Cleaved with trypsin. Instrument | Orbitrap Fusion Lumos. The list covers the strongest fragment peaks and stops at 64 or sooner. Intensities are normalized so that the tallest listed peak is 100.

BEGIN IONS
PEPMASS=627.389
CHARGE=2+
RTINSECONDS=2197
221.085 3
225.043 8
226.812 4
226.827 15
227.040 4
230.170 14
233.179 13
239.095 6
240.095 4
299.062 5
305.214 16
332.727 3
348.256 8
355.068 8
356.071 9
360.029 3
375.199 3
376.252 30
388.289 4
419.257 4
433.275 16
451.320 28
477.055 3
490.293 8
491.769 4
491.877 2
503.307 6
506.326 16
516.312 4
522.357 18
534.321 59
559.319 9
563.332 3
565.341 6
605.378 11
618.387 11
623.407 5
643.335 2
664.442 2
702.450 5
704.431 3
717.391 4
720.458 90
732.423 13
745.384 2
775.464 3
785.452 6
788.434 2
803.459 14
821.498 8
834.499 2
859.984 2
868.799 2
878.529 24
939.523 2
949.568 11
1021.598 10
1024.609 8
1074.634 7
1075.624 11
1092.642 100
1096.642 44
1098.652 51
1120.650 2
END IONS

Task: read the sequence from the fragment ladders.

For the precursor at m/z 627.389 in charge state 2+, the neutral mass is 1252.763 Da.

y-ion series, C-terminus onward, starting at 19.018 (water plus a proton):
y1 451.320: +432.302 = K(+304.21)
y2 522.357: +71.037 = A
y3 623.407: +101.050 = T
y4 720.458: +97.051 = P
y5 821.498: +101.040 = T
y6 878.529: +57.031 = G
MH+ - last y ion: 375.24 = A with the terminal +304.21

b series (read from the N-terminus; start 1.007, a proton):
b1 376.252: +375.245 = A with the terminal +304.21
b2 433.275: +57.023 = G
b3 534.321: +101.046 = T
b5 732.423: +198.102 = a gap, perhaps P + T
b6 803.459: +71.036 = A
From the last b ion up to MH+ less water: 432.30 = K(+304.21)

Matched peptide: [TMTpro]-AGTPTAK[TMTpro]. Calculated mass: 1252.764 Da.

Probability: 99%
Identified fragments:
whole tag 305.214
a1 348.256
b1 376.252
b2 433.275
y1 451.320
a3 506.326
b3-H2O 516.312
y2 522.357
b3 534.321
precursor-H2O²⁺ 618.387
y3 623.407
y4-H2O 702.450
a5 704.431
y4 720.458
b5 732.423
a6 775.464
b6-H2O 785.452
b6 803.459
y5 821.498
y6 878.529